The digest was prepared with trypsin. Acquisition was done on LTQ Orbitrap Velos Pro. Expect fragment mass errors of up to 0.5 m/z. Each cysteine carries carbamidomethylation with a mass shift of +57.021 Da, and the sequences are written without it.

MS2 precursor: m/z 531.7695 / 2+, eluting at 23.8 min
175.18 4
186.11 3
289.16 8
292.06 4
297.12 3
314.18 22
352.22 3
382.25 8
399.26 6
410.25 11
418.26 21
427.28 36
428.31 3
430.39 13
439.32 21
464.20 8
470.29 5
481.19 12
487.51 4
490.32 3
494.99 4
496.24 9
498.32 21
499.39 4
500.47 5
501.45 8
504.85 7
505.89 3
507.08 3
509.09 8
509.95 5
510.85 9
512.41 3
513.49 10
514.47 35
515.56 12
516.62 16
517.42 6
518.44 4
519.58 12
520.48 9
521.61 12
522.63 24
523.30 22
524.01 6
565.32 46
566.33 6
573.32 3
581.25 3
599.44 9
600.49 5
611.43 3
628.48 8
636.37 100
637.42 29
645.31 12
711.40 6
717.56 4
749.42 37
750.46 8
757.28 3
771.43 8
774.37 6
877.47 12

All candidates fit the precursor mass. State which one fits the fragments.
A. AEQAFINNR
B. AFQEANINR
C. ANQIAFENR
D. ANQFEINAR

C; ANQIAFENR. In terms of matched b and y ions, the counts are 5 for A, 5 for B, 15 for C and 7 for D.

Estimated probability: 99%
Fragment annotation:
175.18,y_1
289.16,y_2
418.26,y_3
565.32,y_4
636.37,y_5
749.42,y_6
877.47,y_7
439.32,y_7²⁺
496.24,y_8²⁺
186.11,b_2
314.18,b_3
427.28,b_4
498.32,b_5
645.31,b_6
774.37,b_7
430.39,y_7-H2O²⁺
297.12,b_3-NH3
410.25,b_4-NH3
481.19,b_5-NH3
399.26,a_4
470.29,a_5
522.63,parent-H2O²⁺
428.31,b_4 M+1
499.39,b_5 M+1
566.33,y_4 M+1
637.42,y_5 M+1
750.46,y_6 M+1